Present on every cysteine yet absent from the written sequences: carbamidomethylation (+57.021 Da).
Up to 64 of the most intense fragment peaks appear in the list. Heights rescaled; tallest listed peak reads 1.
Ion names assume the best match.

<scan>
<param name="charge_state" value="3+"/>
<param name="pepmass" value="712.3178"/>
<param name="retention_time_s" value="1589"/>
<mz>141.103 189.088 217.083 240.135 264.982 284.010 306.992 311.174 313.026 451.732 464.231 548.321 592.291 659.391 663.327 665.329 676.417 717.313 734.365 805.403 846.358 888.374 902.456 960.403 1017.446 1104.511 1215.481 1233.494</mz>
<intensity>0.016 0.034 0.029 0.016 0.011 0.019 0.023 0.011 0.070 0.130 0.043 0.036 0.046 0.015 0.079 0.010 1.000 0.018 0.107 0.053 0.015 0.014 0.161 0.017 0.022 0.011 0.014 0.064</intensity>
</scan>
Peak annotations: 189.088 a2, 217.083 b2, 240.135 internal PAA, 311.174 internal PAAA, 451.732 y9++, 464.231 y4, 592.291 y5, 663.327 y6, 717.313 b6, 734.365 y7, 805.403 y8, 846.358 b7, 902.456 y9, 960.403 b9, 1104.511 y11, 1215.481 b12-H2O, 1233.494 b12
Proposed peptide: SEENKEEGGASDPAAAQGMTR
Estimated confidence: 0.99
Modifications: none | Error: +3.9 ppm | Explained intensity: 41% | Species: Homo sapiens | Measured neutral mass: 2133.932 Da

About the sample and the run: The sample originates from Homo sapiens. Ion dissociation was performed by HCD.